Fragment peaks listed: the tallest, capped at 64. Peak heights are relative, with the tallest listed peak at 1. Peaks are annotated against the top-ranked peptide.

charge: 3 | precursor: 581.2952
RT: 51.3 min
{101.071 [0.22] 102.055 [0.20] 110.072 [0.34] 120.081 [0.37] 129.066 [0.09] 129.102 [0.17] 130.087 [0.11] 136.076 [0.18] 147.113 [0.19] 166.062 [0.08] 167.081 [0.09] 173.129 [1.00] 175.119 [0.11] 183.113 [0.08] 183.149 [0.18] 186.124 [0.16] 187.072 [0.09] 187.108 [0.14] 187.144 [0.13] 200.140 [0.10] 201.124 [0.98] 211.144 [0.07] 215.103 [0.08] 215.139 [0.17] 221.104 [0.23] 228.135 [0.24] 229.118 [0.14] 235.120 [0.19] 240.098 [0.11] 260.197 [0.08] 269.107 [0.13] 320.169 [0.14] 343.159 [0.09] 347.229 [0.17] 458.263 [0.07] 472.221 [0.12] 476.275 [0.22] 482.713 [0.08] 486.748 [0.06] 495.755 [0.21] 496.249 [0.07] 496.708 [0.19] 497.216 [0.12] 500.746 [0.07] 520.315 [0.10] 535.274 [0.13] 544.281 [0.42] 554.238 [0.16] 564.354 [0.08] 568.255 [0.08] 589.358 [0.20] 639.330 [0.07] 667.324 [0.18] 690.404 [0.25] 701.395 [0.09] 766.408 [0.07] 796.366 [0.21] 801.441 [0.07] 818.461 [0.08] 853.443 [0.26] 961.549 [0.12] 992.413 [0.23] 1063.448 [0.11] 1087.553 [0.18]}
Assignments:
201.124,a2
110.072,imm. H
690.404,y6
476.275,y4
101.071,imm. Q
796.366,b7
102.055,imm. E
589.358,y5
147.113,y1
667.324,b6
129.102,y1-H2O
347.229,y3
554.238,b5
229.118,b2
497.216,b4
130.087,y1-NH3
260.197,y2
818.461,y7
639.330,a6
458.263,y4-H2O
801.441,y7-NH3
Peptide call: DIMHGLEQQTIESIK [near certain]
Modifications: none
Formula: C74H124N20O26S
Mass error: -4.5 ppm
Intensity explained: 38%
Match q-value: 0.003
Organism: Saccharomyces cerevisiae
Precursor neutral mass: 1740.864 Da
Peptide ends: one end was not made by the enzyme

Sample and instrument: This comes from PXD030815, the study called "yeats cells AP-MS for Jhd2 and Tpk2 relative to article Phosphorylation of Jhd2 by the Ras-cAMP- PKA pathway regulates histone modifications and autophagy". Material from Saccharomyces cerevisiae was analysed. Recorded for this sample: material: affinity-purified protein complexes from cell lysate; medium: YPD rich medium; time: grown to OD600 1.0; extract: anti-FLAG or IgG bead affinity purification, on-bead trypsin digest. The proteins underwent trypsin digestion. The fragmentation method was HCD, and the measurements were made on Q Exactive HF.